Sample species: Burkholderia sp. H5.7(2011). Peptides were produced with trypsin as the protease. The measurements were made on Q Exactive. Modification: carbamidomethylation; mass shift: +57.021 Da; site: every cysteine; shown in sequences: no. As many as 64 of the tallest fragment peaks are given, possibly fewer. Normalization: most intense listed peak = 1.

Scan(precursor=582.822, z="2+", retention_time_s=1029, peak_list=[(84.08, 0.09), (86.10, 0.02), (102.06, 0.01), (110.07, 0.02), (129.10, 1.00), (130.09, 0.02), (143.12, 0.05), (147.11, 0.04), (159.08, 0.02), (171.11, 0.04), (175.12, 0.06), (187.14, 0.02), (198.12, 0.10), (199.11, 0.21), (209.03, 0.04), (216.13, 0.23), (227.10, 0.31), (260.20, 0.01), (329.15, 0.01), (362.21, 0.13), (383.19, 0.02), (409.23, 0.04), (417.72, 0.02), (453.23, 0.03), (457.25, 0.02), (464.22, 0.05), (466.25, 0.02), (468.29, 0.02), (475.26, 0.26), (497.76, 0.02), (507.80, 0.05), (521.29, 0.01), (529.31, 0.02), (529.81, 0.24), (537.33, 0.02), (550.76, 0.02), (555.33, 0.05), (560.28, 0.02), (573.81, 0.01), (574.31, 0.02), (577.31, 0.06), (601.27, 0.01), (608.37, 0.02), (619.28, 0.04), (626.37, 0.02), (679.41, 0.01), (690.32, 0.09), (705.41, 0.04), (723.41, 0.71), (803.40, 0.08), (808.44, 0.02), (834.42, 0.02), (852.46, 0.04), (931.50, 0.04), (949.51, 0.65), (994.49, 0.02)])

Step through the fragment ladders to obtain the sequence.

A precursor at m/z 582.822 with charge 2+ means a neutral mass of 1163.629 Da.

For the y series, read from the C-terminus and start from water plus a proton (19.018):
y1 147.11: +128.09 = K
y2 260.20: +113.09 = L/I
y4 468.29: +208.09 = a gap that could be A + H
y5 555.33: +87.04 = S
y6 626.37: +71.04 = A
y7 723.41: +97.04 = P
y8 852.46: +129.05 = E
y9 949.51: +97.05 = P
Intact peptide (MH+) less the final y ion: 215.13 = a gap that could be K + S

Result: [gap 215.13]PEPAS[gap 208.09]LK, incomplete where a mass is shown. Leu and Ile weigh the same, so both are written L.

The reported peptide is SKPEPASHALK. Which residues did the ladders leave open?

215.13 Da is SK, whose residues add up to 215.127.
208.09 Da is HA, whose residues add up to 208.096.
Calculated mass 1163.630 Da; observed 1163.629 Da.

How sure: almost certain, 99%
Peak labels: 129.10 [y1-H2O+]; 723.41 [y7+]; 949.51 [y9+]; 227.10 [int PE]; 475.26 [y9++]; 216.13 [b2+]; 199.11 [b2-NH3+]; 362.21 [y7++]; 198.12 [b2-H2O+]; 84.08 [immonium K-NH3]; 577.31 [int PASHAL]; 555.33 [y5+]; 464.22 [int PASHA]; 852.46 [y8+]; 147.11 [y1+]; 619.28 [int PEPASH]; 931.50 [y9-H2O+]; 705.41 [y7-H2O+]; 453.23 [b9++]; 468.29 [y4+]; 130.09 [y1-NH3+]; 466.25 [y9-H2O++]; 159.08 [int AS]; 574.31 [parent-NH3++]; 110.07 [immonium H]; 86.10 [immonium L/I]; 626.37 [y6+]; 260.20 [y2+]; 573.81 [parent-H2O++]; 102.06 [immonium E]